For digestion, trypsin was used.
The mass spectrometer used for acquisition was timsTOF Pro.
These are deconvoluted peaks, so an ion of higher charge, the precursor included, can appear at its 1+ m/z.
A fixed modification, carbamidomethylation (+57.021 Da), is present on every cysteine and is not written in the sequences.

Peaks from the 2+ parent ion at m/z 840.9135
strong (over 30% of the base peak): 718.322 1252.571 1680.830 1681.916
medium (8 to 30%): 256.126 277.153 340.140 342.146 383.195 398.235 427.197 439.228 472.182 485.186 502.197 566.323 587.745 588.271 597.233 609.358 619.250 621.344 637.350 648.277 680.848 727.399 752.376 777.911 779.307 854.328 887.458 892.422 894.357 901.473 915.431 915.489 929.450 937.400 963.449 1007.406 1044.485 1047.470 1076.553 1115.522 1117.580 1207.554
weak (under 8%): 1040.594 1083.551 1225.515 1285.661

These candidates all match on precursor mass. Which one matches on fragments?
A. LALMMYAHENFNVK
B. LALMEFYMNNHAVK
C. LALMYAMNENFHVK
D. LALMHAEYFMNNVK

D

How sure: very strong
Identified fragments: 340.14 is int MHA | 566.32 is b5 | 588.27 is y5-NH3 | 637.35 is b6 | 718.32 is b12 2+ | 752.38 is y6 | 915.43 is y7 | 929.45 is b8 | 1044.49 is y8 | 1115.52 is y9 | 1207.55 is b10 | 1252.57 is y10